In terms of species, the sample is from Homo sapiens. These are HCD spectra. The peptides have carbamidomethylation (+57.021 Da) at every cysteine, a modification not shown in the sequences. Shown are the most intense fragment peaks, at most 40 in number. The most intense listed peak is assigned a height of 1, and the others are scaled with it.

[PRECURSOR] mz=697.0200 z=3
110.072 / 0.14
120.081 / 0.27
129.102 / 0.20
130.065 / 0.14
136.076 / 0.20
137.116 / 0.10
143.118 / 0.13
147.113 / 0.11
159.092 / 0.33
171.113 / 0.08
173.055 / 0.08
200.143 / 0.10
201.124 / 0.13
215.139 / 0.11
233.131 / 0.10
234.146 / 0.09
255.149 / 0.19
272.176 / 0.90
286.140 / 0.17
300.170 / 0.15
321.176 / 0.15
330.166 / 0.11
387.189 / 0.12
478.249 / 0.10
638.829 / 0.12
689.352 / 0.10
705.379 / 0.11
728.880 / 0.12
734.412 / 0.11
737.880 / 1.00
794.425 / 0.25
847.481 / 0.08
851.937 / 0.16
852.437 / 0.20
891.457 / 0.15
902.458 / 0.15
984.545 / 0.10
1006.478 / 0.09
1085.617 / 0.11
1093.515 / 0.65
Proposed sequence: GDLTDLPTYEHIQTALSSK - 99%
Modifications: none
Chemical formula: C91H145N23O33
Precursor error: +0.3 ppm
Matched intensity: 52%
Backbone bonds with an ion: 13 of 18
Observed mass: 2088.038 Da
Order taken from the database: G1-D2, Y9-E10, Q13-L16
Explained peaks:
147.113 y1
234.146 y2
321.176 y3
734.412 y7
847.481 y8
984.545 y9
638.829 y11^2
689.352 y12^2
737.880 y13^2
794.425 y14^2
851.937 y15^2
902.458 y16^2
173.055 b2
286.140 b3
387.189 b4
129.102 y1-H2O
728.880 y13-H2O^2
201.124 int. LS
215.139 int. LT
330.166 int. DLT
110.072 immonium H
136.076 immonium Y
852.437 y15^2+i